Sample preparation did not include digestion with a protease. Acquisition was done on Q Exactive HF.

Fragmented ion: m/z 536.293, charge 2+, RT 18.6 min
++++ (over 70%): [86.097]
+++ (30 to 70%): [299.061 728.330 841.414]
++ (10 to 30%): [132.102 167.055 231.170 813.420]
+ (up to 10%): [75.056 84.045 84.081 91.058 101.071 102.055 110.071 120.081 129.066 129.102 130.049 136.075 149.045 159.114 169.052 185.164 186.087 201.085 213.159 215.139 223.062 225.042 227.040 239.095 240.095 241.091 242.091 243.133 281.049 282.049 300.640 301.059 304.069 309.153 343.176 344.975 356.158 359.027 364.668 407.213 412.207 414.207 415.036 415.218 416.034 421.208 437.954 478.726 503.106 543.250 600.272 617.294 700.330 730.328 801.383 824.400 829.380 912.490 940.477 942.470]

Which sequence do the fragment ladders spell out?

For precursor m/z 536.293 and charge 2+: neutral mass 1070.571 Da.

Reading the b ions from the N-terminus, with a proton (1.007) as the start:
b 414.207: +413.200 = an unread stretch
b 543.250: +129.043 = E
b 600.272: +57.022 = G
b 728.330: +128.058 = Q
b 841.414: +113.084 = L/I
b 940.477: +99.063 = V
From the final b ion to the whole peptide (MH+ minus water): 113.09 = L/I

Result: (413.200 Da)EGQLVL, incomplete where a mass is shown. I and L are not distinguished.

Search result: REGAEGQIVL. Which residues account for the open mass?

REGA weighs 413.202, for the gap of 413.200.
Whole peptide: calculated 1070.572 Da, measured 1070.571.

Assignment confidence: secure
Interpreted peaks:
y1 132.102
y2 231.170
b4 414.207
b5 543.250
b6 600.272
b6²⁺ 300.640
b7 728.330
b7²⁺ 364.668
b8 841.414
b8²⁺ 421.208
b9 940.477
y2-H2O 213.159
b7-NH3²⁺ 356.158
b8-H2O²⁺ 412.207
a8 813.420
a9 912.490
int. GA 129.066
int. GQ 186.087
int. AE 201.085
immonium E-H2O 84.045
immonium L/I 86.097
immonium Q 101.071
immonium E 102.055